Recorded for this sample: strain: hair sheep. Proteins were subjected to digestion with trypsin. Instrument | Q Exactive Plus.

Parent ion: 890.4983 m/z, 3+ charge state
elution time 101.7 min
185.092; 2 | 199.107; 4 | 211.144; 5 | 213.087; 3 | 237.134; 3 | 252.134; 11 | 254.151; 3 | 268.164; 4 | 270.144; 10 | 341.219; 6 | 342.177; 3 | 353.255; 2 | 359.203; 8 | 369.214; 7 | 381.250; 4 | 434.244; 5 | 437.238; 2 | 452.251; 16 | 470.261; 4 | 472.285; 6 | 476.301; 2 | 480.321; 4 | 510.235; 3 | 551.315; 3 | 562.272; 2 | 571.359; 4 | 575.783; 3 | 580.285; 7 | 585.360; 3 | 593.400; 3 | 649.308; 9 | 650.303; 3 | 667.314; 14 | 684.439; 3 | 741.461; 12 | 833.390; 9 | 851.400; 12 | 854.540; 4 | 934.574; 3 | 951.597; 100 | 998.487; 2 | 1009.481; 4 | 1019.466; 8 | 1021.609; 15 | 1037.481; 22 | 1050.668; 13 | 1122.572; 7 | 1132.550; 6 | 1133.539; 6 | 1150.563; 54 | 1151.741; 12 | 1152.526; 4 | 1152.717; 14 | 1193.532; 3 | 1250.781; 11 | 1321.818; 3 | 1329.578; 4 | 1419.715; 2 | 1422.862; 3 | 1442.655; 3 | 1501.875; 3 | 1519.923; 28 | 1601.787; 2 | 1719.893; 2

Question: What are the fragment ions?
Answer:
- 185.092: internal SP
- 199.107: internal PT
- 211.144: internal IP
- 237.134: b2
- 252.134: internal PTA-H2O
- 268.164: internal PLG
- 270.144: internal PTA
- 342.177: y3-NH3
- 359.203: y3
- 369.214: internal PTAV
- 381.250: internal PLGL
- 470.261: internal PTAVT
- 472.285: y4
- 476.301: y9++
- 510.235: b9-H2O++
- 562.272: b5-H2O
- 571.359: y5
- 575.783: b10++
- 580.285: b5
- 593.400: internal PLGLVL
- 649.308: b6-H2O
- 667.314: b6
- 684.439: y6
- 741.461: y7
- 833.390: b8-H2O
- 851.400: b8
- 854.540: y8
- 934.574: y9-NH3
- 951.597: y9
- 1009.481: a9
- 1019.466: b9-H2O
- 1037.481: b9
- 1050.668: y10
- 1122.572: a10
- 1132.550: b10-H2O
- 1133.539: b10-NH3
- 1150.563: b10
- 1250.781: y12
- 1321.818: y13
- 1419.715: b13
- 1422.862: y14
- 1519.923: y15
- 1601.787: b15-H2O

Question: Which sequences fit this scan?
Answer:
1) HVNTQSPSWIPTAVTVPLGLVLPSR, confident